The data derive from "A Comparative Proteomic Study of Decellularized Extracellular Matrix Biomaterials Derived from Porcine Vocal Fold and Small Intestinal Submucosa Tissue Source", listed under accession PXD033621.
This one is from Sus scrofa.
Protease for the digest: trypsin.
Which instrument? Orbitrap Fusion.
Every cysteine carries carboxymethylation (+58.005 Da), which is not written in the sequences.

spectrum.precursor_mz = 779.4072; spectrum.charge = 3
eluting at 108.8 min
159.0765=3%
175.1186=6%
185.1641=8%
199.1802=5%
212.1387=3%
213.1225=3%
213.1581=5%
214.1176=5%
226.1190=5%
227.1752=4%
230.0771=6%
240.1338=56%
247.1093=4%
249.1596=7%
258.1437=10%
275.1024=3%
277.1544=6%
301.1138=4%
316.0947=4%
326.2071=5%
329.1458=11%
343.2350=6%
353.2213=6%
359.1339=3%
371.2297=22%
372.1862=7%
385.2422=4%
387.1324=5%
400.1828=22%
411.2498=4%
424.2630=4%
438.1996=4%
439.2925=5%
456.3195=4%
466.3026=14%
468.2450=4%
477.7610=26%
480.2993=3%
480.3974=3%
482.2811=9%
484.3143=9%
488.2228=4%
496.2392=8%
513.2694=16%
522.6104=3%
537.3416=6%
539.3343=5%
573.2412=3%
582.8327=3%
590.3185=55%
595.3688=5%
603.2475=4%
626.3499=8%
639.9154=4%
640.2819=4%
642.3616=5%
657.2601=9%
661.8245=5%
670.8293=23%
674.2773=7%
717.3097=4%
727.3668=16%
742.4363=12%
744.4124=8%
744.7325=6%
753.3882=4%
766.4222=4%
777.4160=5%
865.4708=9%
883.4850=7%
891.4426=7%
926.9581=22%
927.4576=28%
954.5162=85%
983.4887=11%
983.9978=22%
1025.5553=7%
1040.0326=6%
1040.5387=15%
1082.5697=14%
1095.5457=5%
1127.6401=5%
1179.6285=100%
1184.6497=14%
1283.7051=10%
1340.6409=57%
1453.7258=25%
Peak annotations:
175.1186,y1
411.2498,y3
482.2811,y4
595.3688,y5
742.4363,y6
954.5162,y8
477.7610,y8^2
1025.5553,y9
1082.5697,y10
1179.6285,y11
590.3185,y11^2
1340.6409,y12
670.8293,y12^2
1453.7258,y13
727.3668,y13^2
891.4426,y16^2
926.9581,y17^2
983.4887,y18^2
1040.0326,y19^2
159.0765,b2
258.1437,b3
371.2297,b4
484.3143,b5
883.4850,b9
661.8245,y12-H2O^2
240.1338,b3-H2O
353.2213,b4-H2O
466.3026,b5-H2O
537.3416,b6-H2O
865.4708,b9-H2O
343.2350,a4
456.3195,a5
185.1641,internal VL-CO
199.1802,internal LL-CO
213.1581,internal VL
214.1176,internal NV
226.1190,internal PGA
227.1752,internal LL
230.0771,internal DN
301.1138,internal ADN
316.0947,internal CPG
329.1458,internal DNV
387.1324,internal CPGA
400.1828,internal ADNV
438.1996,internal PGAPD
927.4576,y17^2+i
983.9978,y18^2+i
Match: GTVLLADNVICPGAPDFLAHVR
Est. probability: 0.99
Modifications: only the fixed ones; Formula: C104H166N28O31S; Monoisotopic mass: 2335.1995 Da; Precursor error: +0.1 ppm; Bonds covered: 16 of 21; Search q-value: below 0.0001; Precursor neutral mass: 2335.200 Da; Residues the ladder does not order: G1-T2, D7-V9, P15-D16, H20-V21